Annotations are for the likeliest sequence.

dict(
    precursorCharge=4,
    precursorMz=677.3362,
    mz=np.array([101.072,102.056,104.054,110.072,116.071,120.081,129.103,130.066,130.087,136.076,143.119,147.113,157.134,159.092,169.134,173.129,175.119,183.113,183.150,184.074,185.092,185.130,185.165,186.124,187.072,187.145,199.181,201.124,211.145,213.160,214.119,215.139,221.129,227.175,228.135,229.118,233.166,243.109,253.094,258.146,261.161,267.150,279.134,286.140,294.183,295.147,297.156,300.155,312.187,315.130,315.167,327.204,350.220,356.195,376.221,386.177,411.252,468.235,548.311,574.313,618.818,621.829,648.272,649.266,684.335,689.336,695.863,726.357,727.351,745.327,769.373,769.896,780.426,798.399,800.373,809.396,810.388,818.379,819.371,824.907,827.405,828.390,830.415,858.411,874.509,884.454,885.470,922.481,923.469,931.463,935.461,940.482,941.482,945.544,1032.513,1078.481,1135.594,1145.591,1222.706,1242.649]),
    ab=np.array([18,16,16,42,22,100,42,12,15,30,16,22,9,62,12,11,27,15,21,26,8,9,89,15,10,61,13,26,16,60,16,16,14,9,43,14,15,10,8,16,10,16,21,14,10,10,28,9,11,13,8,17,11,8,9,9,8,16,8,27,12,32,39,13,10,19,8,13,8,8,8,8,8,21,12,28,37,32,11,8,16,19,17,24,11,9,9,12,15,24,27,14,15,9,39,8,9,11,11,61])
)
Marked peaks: 147.113 -> y1 | 376.221 -> y3 | 548.311 -> y5 | 798.399 -> y7 | 935.461 -> y8 | 468.235 -> y8 2+ | 618.818 -> y11 2+ | 684.335 -> y12 2+ | 213.160 -> b2 | 350.220 -> b3 | 726.357 -> b6 | 827.405 -> b7 | 940.482 -> b8 | 129.103 -> y1-H2O | 130.087 -> y1-NH3 | 258.146 -> y2-NH3 | 824.907 -> y15-H2O 2+ | 931.463 -> y17-NH3 2+ | 809.396 -> b7-H2O | 810.388 -> b7-NH3 | 922.481 -> b8-H2O | 923.469 -> b8-NH3 | 185.165 -> a2 | 286.140 -> VEG internal | 300.155 -> EGL internal | 101.072 -> Q immonium | 102.056 -> E immonium | 104.054 -> M immonium | 110.072 -> H immonium | 120.081 -> F immonium | 136.076 -> Y immonium | 941.482 -> b8 13C
Ranked matches:
#1 VIHDNFTIVEGLMTTVHSYTATQK as its M+1 isotope 40%
#2 VIHDN(deam)FTIVEGLMTTVHSYTATQK 10%
#3 none of these 50%
Either deamidation, or the instrument picked a heavier isotope.

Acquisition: This one is from Neurospora crassa. Conditions of this sample: strain: FGSC 2489; genotype: wild type; medium: Vogel's salts, pre-grown on 2% sucrose; treatment: cellobiose; dose: 0.5%; time: 2 minute. The digest was prepared with trypsin. Acquired on Q Exactive.